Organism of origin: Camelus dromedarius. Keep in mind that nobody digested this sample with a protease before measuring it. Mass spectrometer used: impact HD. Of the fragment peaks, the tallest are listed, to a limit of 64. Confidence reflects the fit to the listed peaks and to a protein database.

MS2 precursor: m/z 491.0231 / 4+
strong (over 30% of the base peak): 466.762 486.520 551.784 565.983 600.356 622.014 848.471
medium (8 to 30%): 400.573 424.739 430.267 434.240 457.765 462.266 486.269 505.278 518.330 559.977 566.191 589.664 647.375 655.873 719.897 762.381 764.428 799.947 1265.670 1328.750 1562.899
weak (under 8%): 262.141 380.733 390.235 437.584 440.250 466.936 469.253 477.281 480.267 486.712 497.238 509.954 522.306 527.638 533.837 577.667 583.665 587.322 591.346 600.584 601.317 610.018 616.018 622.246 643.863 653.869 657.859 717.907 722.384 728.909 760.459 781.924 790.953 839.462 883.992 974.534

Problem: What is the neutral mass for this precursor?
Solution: 1960.063 Da; that is (m/z − 1.00728) times 4.

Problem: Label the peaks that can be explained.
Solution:
mz,ion
262.141,y2 +KD
390.235,y3 +K
518.330,y4 +K
647.375,y5 +E
760.459,y6 +L
380.733,y6^2
430.267,y7^2 +V
600.356,y10^2 +PKD
400.573,y10^3
1328.750,y11 +E
728.909,y12^2 +Q
486.269,y12^3
764.428,y13^2 +A
509.954,y13^3
799.947,y14^2 +A
848.471,y15^2 +P
565.983,y15^3
424.739,y15^4
883.992,y16^2 +A
589.664,y16^3
622.014,y17^3 +P
466.762,y17^4
434.240,b5
505.278,b6 +A
762.381,b8 +QE
551.784,b11^2 +PKD
601.317,b12^2 +V
657.859,b13^2 +L
722.384,b14^2 +E
610.018,b17^3 +KKK
591.346,y10-H2O^2
655.873,y11-H2O^2
719.897,y12-H2O^2
839.462,y15-H2O^2
477.281,a6
486.520,precursor-H2O^4
440.250,internal PKDV
497.238,internal PAAQE

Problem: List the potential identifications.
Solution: PPAPAAQEPKDVLEKKKD (0.99)